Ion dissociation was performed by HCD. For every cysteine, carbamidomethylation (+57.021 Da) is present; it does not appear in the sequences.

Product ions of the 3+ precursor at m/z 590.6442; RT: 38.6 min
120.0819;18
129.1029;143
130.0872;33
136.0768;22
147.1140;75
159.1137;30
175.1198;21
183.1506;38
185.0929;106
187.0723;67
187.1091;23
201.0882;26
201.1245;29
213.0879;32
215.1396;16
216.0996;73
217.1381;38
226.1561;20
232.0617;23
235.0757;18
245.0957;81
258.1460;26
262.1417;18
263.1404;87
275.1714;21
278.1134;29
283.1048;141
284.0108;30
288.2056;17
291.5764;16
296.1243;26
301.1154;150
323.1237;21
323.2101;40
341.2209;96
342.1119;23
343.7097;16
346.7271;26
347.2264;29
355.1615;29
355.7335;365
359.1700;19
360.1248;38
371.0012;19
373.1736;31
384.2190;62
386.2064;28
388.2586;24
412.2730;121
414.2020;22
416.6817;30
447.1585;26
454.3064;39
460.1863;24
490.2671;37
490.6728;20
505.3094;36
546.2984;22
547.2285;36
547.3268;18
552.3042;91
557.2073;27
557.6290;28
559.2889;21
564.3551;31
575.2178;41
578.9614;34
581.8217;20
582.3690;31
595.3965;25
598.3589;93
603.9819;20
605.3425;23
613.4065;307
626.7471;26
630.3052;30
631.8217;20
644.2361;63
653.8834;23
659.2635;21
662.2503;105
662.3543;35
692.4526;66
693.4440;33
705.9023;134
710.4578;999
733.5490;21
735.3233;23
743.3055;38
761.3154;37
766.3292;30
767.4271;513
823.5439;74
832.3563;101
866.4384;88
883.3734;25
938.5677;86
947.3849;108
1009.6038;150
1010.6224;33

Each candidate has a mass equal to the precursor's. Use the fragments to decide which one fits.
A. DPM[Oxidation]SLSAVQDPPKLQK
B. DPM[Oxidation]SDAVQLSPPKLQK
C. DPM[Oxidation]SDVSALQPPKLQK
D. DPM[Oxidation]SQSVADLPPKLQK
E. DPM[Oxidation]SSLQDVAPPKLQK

Answer: D
Matched fragment ions of the b and y series: 10 for A, 10 for B, 10 for C, 21 for D and 10 for E.

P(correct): 99%
Peak assignments:
710.4578: y6+
355.7335: y6++
613.4065: y5+
1009.6038: y9+
129.1029: y1-H2O+
705.9023: y13++
412.2730: y7++
947.3849: b9+
185.0929: a2+
662.2503: b6+
832.3563: b8+
598.3589: y11++
552.3042: y15+++
938.5677: y8+
245.0957: internal PM[Oxidation]
147.1140: y1+
823.5439: y7+
216.0996: internal SQ
187.0723: internal AD
644.2361: b6-H2O+
575.2178: b5+
323.2101: internal PPK
360.1248: b3+
743.3055: b7-H2O+
761.3154: b7+
505.3094: y9++
130.0872: y1-NH3+
693.4440: y6-NH3+
213.0879: b2+
564.3551: internal PPKLQ
373.1736: internal SVAD
159.1137: internal SV-CO
347.2264: y6-NH3++
386.2064: internal QSVA
557.2073: b5-H2O+
296.1243: b3-CH4SO+
447.1585: b4+
258.1460: y2-NH3+
460.1863: internal PM[Oxidation]SQ
388.2586: y3+
342.1119: b3-H2O+
653.8834: y12-NH3++
187.1091: internal SV
275.1714: y2+
226.1561: internal PK
235.0757: internal M[Oxidation]S